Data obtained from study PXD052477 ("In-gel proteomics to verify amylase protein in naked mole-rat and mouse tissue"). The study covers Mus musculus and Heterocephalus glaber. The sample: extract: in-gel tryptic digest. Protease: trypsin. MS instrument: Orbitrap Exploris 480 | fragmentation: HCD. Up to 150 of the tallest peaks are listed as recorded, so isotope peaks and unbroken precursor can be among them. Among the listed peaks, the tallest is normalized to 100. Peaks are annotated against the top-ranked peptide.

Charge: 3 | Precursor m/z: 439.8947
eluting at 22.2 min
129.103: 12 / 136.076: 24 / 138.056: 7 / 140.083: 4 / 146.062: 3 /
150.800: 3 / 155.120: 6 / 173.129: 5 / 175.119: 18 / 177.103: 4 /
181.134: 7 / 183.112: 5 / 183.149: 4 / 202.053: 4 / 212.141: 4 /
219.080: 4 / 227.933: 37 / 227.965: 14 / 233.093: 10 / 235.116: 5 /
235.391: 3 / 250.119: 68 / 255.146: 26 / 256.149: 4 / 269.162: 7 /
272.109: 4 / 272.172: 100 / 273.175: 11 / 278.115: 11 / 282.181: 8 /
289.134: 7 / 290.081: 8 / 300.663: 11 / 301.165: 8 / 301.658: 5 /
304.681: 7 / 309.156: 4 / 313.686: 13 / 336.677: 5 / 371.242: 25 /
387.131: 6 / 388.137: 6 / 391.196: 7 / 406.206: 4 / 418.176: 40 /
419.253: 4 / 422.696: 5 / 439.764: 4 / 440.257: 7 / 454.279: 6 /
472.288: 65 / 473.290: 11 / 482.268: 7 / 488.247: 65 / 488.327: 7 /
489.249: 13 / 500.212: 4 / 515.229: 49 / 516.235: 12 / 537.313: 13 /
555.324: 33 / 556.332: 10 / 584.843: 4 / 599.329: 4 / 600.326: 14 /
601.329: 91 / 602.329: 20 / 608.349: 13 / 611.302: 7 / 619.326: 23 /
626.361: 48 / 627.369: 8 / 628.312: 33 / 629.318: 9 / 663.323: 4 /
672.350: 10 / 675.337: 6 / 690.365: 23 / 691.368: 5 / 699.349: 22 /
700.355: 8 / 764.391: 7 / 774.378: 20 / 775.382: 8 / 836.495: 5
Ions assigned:
175.12	y1 +R
272.17	y2 +P
371.24	y3 +V
472.29	y4 +T
619.33	y5 +M[+15.9949]
690.37	y6 +A
289.13	b2 +KC[+57.0215]
418.18	b3 +E
515.23	b4 +P
628.31	b5 +I
699.35	b6 +A
255.15	y2-NH3
454.28	y4-H2O
555.32	y5-CH4SO
626.36	y6-CH4SO
672.35	y6-H2O
336.68	y6-H2O²⁺
836.50	y8-CH4SO
272.11	b2-NH3
282.18	PIA internal
387.13	C[+57.0215]EP internal
256.15	y2-NH3 M+1
273.18	y2 M+1
473.29	y4 M+1
516.24	b4 M+1
556.33	y5-CH4SO M+1
627.37	y6-CH4SO M+1
629.32	b5 M+1
691.37	y6 M+1
700.36	b6 M+1
Putative peptide: KC[+57.0215]EPIAM[+15.9949]TVPR
Assignment confidence: very strong, 99%
Other contenders: none close
Mods: carbamidomethylation on C2 and oxidation on M7
Molecular formula: C55H96N16O17S2
Calculated mass: 1316.6581 Da
Share of listed intensity explained: 49%
Bond coverage: 9 of 10
Precursor neutral mass: 1316.662 Da
Order not shown by the fragments: K1-C2